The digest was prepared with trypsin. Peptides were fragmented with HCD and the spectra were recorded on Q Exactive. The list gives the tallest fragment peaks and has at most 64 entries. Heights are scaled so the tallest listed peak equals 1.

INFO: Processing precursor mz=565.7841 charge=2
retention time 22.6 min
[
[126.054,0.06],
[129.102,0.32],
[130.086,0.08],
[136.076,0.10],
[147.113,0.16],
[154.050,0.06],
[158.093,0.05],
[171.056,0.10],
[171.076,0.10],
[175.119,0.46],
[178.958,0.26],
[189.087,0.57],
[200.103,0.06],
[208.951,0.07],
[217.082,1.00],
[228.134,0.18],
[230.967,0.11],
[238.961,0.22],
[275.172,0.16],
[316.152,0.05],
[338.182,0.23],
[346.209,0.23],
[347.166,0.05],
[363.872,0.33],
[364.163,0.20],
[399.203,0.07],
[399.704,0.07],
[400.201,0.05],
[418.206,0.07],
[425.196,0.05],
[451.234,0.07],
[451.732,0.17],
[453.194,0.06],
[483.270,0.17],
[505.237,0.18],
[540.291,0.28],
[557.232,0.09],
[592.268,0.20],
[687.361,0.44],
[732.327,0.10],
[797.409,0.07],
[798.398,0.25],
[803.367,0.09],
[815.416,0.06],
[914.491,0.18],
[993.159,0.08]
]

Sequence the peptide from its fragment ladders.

Precursor (2+) at m/z 565.7841: neutral mass 1129.554 Da.

y ions: C-terminus first, starting mass water plus a proton (19.018):
y1 147.113: +128.095 = K
y? 275.172: +128.059 = perhaps Q, or A + G (order unknown)
y? 346.209: +71.037 = A
y? 483.270: +137.061 = H
y? 540.291: +57.021 = G
y? 687.361: +147.070 = F
y? 815.416: +128.055 = Q
y? 914.491: +99.075 = V
Subtracting the last y ion from MH+: 216.07 = perhaps D + T, or E + S (order unknown)

Take a proton (1.007) as the start and read the b series from the N-terminus:
b2 217.082: +216.075 = perhaps D + T, or E + S (order unknown)
b3 316.152: +99.070 = V

Together the steps give [216.075 Da]VQFGHA[128.059 Da]K, with each open stretch written as its mass.

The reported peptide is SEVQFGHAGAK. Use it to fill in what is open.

216.075 = SE (calculated 216.075)
128.059 = GA (calculated 128.059)
Total: 1129.552 Da calculated, 1129.554 Da from the precursor.

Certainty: very high
Matched peaks:
129.102	y1-H2O
130.086	y1-NH3
147.113	y1
189.087	a2
200.103	AGA internal
217.082	b2
228.134	VQ internal
275.172	y3
316.152	b3
346.209	y4
399.704	y8-NH3++
483.270	y5
540.291	y6
687.361	y7
798.398	y8-NH3
815.416	y8
914.491	y9